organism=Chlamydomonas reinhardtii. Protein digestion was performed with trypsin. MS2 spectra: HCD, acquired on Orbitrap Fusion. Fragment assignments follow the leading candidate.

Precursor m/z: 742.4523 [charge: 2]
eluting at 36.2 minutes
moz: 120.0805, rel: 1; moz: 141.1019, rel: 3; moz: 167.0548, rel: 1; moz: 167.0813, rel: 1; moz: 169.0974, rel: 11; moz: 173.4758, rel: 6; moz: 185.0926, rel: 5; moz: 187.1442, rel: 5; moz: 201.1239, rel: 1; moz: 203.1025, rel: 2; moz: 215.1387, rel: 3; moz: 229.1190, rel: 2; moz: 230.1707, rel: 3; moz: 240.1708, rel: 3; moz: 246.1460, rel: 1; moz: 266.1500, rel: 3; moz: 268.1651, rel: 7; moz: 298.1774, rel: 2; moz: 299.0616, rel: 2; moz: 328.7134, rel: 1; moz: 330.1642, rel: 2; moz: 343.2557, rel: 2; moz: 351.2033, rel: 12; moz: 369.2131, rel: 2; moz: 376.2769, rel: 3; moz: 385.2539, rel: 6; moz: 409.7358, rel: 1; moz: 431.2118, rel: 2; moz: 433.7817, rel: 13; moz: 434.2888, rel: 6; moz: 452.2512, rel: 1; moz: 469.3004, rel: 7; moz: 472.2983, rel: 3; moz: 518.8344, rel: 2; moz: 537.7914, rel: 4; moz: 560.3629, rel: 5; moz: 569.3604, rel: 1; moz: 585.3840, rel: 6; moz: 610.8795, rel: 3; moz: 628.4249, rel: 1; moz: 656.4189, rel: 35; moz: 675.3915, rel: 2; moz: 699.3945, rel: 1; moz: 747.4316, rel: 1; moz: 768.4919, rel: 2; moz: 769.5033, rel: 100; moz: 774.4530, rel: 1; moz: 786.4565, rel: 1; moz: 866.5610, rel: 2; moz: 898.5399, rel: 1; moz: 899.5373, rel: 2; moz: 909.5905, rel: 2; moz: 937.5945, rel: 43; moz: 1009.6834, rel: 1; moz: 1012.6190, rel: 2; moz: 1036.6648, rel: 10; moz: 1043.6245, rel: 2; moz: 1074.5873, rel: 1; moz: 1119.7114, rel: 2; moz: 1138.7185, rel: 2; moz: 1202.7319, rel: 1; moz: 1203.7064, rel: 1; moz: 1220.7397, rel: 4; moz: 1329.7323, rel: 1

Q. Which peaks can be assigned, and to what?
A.
| m/z | ion |
|---|---|
| 246.15 | y2 |
| 343.26 | b1 |
| 472.30 | b2 |
| 585.38 | b3 |
| 656.42 | b4 |
| 769.50 | b5 |
| 866.56 | b6 |
| 937.59 | b7 |
| 1036.66 | b8 |
| 229.12 | y2-NH3 |
| 330.16 | y3-NH3 |
| 431.21 | y4-NH3 |
| 1119.71 | b9-H2O |
| 1220.74 | b10-H2O |
| 628.42 | a4 |
| 141.10 | int(PA-CO) |
| 169.10 | int(PA) |
| 185.09 | int(TT-H2O) |
| 187.14 | int(TI-CO) |
| 201.12 | int(VT) |
| 203.10 | int(TT) |
| 215.14 | int(TI) |
| 268.17 | int(PAV) |
| 369.21 | int(PAVT) |
| 230.17 | cleaved tag |

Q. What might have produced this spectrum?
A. (tmt)-LELALPAVTTIN
Reliability: 0.99

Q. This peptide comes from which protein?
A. Uncharacterized protein (CHLRE_18g750047v5, A0A2K3CNK7), residues 2648 to 2659 (other genes whose proteins hold it: 1).

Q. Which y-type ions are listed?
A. y2.

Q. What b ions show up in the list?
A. b1, b2, b3, b4, b5, b6, b7 and b8.